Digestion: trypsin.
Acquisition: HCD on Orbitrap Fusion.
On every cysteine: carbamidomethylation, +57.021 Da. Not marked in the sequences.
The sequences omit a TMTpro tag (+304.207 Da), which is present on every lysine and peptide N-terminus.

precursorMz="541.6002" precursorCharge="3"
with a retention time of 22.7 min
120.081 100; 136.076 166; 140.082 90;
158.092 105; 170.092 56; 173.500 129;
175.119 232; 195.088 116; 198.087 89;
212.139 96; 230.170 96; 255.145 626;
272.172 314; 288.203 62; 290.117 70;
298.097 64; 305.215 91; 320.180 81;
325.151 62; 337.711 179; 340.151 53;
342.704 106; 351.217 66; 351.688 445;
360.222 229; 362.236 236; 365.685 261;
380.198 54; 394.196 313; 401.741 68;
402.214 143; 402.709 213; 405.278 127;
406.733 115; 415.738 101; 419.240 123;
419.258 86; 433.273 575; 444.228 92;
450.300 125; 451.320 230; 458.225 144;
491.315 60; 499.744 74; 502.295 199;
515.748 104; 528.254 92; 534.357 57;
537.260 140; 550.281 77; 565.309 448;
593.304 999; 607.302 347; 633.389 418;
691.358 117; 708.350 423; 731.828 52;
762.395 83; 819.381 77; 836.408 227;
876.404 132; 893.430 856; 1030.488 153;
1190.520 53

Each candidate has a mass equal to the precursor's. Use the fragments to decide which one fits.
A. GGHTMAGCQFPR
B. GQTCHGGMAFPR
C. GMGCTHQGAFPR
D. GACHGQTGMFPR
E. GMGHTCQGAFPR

Which one? D, GACHGQTGMFPR. Series b and y, matched ions: 5 for A, 4 for B, 5 for C, 18 for D and 5 for E.

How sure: high, 99%
Annotated peaks: {"120.081": "imm(F)", "158.092": "y1-NH3", "175.119": "y1", "195.088": "int. HG", "255.145": "y2-NH3", "272.172": "y2", "290.117": "int. TGM", "298.097": "int. CH", "305.215": "cleaved tag", "362.236": "b1", "365.685": "b4²⁺", "394.196": "b5²⁺", "402.214": "y3-NH3", "405.278": "a2", "419.240": "y3", "433.273": "b2", "458.225": "b6²⁺", "499.744": "b7-H2O²⁺", "515.748": "y9²⁺", "528.254": "b8-H2O²⁺", "537.260": "b8²⁺", "550.281": "y4", "565.309": "a3", "593.304": "b3", "607.302": "y5", "708.350": "y6", "819.381": "y7-NH3", "836.408": "y7", "876.404": "y8-NH3", "893.430": "y8", "1030.488": "y9", "1190.520": "y10"}